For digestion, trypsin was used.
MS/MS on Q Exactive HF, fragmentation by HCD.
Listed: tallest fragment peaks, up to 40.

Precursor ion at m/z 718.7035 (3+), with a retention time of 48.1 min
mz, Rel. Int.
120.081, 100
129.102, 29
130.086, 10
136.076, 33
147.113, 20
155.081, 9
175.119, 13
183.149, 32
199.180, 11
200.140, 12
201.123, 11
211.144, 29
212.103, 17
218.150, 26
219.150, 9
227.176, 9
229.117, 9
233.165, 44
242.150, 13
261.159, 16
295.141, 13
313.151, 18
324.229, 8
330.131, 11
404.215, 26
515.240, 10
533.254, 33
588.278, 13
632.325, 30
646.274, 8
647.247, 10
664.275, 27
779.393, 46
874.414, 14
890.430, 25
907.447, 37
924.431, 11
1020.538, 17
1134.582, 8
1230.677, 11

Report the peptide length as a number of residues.
A total of 19 residues.

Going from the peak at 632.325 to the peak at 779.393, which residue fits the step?
The step is 147.068; phenylalanine (F) has residue mass 147.068 and matches it.

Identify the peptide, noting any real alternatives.
LFPNTYGMPLIQFVEGEAK, 0.99

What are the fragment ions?
147.113: y1 +K, 218.150: y2 +A, 404.215: y4 +GE, 533.254: y5 +E, 632.325: y6 +V, 779.393: y7 +F, 907.447: y8 +Q, 1020.538: y9 +I, 1230.677: y11 +PL, 261.159: b2 +LF, 924.431: b8, 129.102: y1-18, 130.086: y1-17, 200.140: y2-18, 201.123: y2-17, 515.240: y5-18, 890.430: y8-17, 233.165: a2, 183.149: int(PL-28), 199.180: int(LI-28), 211.144: int(PL), 212.103: int(PN), 227.176: int(LI), 229.117: int(VE), 242.150: int(IQ), 295.141: int(PNT-18), 313.151: int(PNT), 324.229: int(PLI), 664.275: int(PNTYGM), 120.081: imm. F, 136.076: imm. Y

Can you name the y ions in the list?
y1, y2, y4, y5, y6, y7, y8, y9 and y11.